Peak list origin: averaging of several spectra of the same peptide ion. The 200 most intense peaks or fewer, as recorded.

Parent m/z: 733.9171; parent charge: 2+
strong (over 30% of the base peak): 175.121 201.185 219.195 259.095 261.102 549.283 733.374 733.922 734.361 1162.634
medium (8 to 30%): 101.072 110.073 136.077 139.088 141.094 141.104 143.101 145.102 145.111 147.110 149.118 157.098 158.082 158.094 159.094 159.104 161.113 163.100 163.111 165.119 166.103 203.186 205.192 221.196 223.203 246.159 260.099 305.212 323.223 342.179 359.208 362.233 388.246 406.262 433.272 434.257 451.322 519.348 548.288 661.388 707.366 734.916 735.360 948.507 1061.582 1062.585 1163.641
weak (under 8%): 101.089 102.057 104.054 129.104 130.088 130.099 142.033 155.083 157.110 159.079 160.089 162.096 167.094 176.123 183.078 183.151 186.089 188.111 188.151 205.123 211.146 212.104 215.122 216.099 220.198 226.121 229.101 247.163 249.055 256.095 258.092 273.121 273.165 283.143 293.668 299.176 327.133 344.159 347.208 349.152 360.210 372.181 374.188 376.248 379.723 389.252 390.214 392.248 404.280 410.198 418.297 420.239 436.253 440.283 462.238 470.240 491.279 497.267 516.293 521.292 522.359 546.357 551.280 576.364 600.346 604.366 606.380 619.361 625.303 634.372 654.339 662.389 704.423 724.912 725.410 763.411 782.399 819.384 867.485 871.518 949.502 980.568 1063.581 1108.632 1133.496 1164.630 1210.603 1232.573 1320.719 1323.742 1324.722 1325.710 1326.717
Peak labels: y1 = 175.121; y3 = 359.208; y5 = 600.346; y6 = 763.411; y8 = 948.507; y9 = 1061.582; b1 = 406.262; b2 = 519.348; b3 = 576.364; b4 = 704.423; b5 = 867.485; b6 = 980.568; b7 = 1108.632; y1-H2O = 157.110; y1-NH3 = 158.094; y3-NH3 = 342.179; y4-NH3 = 470.240; parent-H2O 2+ = 724.912; parent-NH3 2+ = 725.410; parent 2+ = 733.922; imm Q = 101.072; imm Y = 136.077; cleaved tag = 305.212; y1 iso1 = 176.123; y3 iso1 = 360.210; y8 iso1 = 949.502; y9 iso1 = 1062.585; y9 iso2 = 1063.581
Candidate: (itraq8)-TLGQYLQPSR
Match probability: 99%
Competing matches: none
Modified residues: an iTRAQ 8-plex tag on the N-terminus; Molecular formula: C58[13C]7H107N18[15N]O19; Calculated monoisotopic mass: 1465.8196 Da; Share of listed intensity explained: 19%; Cleavages seen: 8 of 9; Protein match: Lipoyl synthase (lipA, P60716); Stretches of unproven order: P8-S9

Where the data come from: Origin (species): Escherichia coli. MS2 fragmentation method: HCD.